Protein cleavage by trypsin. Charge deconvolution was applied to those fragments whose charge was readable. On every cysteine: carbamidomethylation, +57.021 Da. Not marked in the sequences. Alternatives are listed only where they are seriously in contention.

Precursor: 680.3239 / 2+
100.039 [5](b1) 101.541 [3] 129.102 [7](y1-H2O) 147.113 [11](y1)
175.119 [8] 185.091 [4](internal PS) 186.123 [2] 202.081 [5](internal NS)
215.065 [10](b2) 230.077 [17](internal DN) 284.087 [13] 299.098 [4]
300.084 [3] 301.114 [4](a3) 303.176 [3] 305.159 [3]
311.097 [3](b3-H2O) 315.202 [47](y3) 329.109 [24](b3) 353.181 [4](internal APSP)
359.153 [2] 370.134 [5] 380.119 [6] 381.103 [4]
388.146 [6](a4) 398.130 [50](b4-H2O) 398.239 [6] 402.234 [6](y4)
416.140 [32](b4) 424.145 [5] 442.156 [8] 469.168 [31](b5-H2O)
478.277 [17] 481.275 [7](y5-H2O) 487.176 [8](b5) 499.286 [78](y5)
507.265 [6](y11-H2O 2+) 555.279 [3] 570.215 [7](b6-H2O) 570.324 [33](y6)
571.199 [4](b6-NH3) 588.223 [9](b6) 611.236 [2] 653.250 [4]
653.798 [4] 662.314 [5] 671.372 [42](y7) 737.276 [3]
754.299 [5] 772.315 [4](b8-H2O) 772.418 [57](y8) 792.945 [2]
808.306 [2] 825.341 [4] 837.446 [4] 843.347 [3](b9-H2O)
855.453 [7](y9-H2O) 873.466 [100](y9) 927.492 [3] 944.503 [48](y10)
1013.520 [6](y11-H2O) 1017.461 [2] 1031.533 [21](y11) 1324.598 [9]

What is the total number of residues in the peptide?
Residue count: 14.

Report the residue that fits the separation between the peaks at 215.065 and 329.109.
Gap 114.044: asparagine (N), residue mass 114.043.

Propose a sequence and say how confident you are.
[+42.0106]-GDNSATTTAPSPAK - 99%

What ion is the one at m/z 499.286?
The peak at m/z 499.286 belongs to y5, i.e. the last 5 residues (PSPAK), charge 1+.

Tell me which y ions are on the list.
y1, y3, y4, y5, y6, y7, y8, y9, y10 and y11.

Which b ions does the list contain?
b1, b2, b3, b4, b5 and b6.

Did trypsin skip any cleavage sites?
Zero missed sites.